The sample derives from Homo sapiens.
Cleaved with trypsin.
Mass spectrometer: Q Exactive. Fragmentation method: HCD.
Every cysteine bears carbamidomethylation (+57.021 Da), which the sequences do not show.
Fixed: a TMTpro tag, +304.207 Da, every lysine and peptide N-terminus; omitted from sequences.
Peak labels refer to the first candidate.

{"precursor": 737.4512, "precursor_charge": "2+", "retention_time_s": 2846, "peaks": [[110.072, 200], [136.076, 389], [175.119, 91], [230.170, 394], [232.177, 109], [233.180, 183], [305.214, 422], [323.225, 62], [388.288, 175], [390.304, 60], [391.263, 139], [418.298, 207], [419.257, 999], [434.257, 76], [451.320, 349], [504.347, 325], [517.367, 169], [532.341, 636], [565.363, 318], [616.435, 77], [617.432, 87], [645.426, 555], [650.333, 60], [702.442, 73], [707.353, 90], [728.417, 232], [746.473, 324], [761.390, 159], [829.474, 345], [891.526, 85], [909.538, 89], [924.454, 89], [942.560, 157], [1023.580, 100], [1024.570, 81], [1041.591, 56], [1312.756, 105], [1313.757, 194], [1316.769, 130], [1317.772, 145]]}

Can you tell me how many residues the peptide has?
7 residues long.

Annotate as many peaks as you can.
136.08 Y immonium; 305.21 tag ion; 391.26 a1; 419.26 b1; 451.32 y1; 504.35 a2; 532.34 b2; 565.36 y2; 617.43 a3; 645.43 b3; 746.47 b4; 829.47 y4; 891.53 b5-H2O; 909.54 b5; 942.56 y5; 1023.58 b6

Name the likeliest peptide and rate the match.
NILTYNK (99%)

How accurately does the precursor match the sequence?
Expected m/z 737.4497; deviation +2.1 ppm.

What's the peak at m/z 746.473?
For m/z 746.473, the assignment is b4: the first 4 residues (NILT), charge 1+.

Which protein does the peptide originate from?
Axin interactor, dorsalization-associated protein (AIDA, Q96BJ3), residues 100 to 106.